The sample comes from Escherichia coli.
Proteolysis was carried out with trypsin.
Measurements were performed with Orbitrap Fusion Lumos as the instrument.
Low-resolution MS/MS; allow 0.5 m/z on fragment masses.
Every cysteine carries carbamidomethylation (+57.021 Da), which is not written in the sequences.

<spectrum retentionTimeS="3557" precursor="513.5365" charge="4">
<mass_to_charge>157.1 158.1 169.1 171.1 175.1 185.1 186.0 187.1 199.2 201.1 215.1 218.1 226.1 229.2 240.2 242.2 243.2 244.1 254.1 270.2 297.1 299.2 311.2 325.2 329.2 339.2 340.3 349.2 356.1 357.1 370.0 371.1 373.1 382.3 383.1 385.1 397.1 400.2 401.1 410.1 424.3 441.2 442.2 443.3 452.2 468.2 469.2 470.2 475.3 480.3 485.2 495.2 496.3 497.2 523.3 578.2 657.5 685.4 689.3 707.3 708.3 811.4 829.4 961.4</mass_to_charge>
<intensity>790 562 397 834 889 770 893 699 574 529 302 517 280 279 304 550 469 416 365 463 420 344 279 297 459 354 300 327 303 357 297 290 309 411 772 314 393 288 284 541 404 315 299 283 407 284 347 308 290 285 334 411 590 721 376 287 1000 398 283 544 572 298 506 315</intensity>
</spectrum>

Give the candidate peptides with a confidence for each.
- LANAGIVVSAGHSNATLKEAK (99%)

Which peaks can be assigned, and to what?
157.1 -> a2 | 185.1 -> b2 | 218.1 -> y2 | 299.2 -> b3 | 370.0 -> b4 or b8 2+ | 475.3 -> y4 | 578.2 -> y11 2+ | 657.5 -> y13 2+ | 689.3 -> y6 | 707.3 -> y14 2+ | 961.4 -> y9

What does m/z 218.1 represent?
The ion y2 gives the peak at m/z 218.1; it corresponds to the last 2 residues (AK), charge 1+.

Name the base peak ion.
m/z 657.5 is identified as y13 2+, representing the last 13 residues (SAGHSNATLKEAK), charge 2+.

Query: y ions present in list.
y2, y4, y6, y9, y11, y13 and y14.